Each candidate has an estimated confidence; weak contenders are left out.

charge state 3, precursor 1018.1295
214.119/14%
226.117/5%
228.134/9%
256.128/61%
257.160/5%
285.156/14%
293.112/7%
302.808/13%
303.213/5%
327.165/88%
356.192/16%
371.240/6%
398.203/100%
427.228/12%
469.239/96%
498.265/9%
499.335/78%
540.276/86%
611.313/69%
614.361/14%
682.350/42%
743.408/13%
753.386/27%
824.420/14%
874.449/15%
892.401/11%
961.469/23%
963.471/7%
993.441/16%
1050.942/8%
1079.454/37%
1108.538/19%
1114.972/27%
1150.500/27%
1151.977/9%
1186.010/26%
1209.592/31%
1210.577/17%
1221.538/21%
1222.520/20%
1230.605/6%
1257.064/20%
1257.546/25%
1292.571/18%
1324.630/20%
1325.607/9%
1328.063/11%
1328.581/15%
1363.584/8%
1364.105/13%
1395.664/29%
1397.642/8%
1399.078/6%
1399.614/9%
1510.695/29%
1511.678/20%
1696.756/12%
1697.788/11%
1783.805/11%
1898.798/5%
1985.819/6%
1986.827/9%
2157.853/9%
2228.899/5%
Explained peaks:
| m/z | ion |
|---|---|
| 303.213 | y2 |
| 499.335 | y4 |
| 614.361 | y5 |
| 743.408 | y6 |
| 874.449 | y7 |
| 961.469 | y8 |
| 1108.538 | y9 |
| 1209.592 | y10 |
| 1324.630 | y11 |
| 1395.664 | y12 |
| 1510.695 | y13 |
| 1696.756 | y14 |
| 1783.805 | y15 |
| 892.401 | y15++ |
| 1898.798 | y16 |
| 1985.819 | y17 |
| 993.441 | y17++ |
| 1050.942 | y18++ |
| 1079.454 | y19++ |
| 2228.899 | y20 |
| 1114.972 | y20++ |
| 1150.500 | y21++ |
| 1186.010 | y22++ |
| 1221.538 | y23++ |
| 1257.064 | y24++ |
| 1292.571 | y25++ |
| 1328.063 | y26++ |
| 1363.584 | y27++ |
| 256.128 | b3 |
| 327.165 | b4 |
| 398.203 | b5 |
| 469.239 | b6 |
| 540.276 | b7 |
| 611.313 | b8 |
| 682.350 | b9 |
| 753.386 | b10 |
| 824.420 | b11 |
| 228.134 | a3 |
| 214.119 | int(AAA) |
| 285.156 | int(AAAA) |
| 1986.827 | y17 13C |
Shortlist:
- [+42.0106]-AAAAAAAAAAAAGDSDSWDADTFSMEDPVRK (99%)
Calculated monoisotopic mass: 3051.3516 Da
Mass error: +4.9 ppm
Matched intensity: 82%
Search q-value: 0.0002
Protein match: Eukaryotic translation initiation factor 3 subunit J-B (Eif3j2, Q66JS6)
Taxon: Mus musculus
Measured neutral mass: 3051.367 Da
Residues whose order the peaks leave open: A1-A3, P28-V29, R30-K31

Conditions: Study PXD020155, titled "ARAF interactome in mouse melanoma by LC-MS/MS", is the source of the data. Derived from Mus musculus. Sample details: strain: NRAS-mutated mouse melanoma cells; material: cultured melanoma cells; medium: HAM F-12 with 10% fetal bovine serum; extract: anti-ARAF immunoprecipitation, on-bead tryptic digest. Enzymatic digestion was performed using trypsin. Instrument: Q Exactive HF-X, HCD.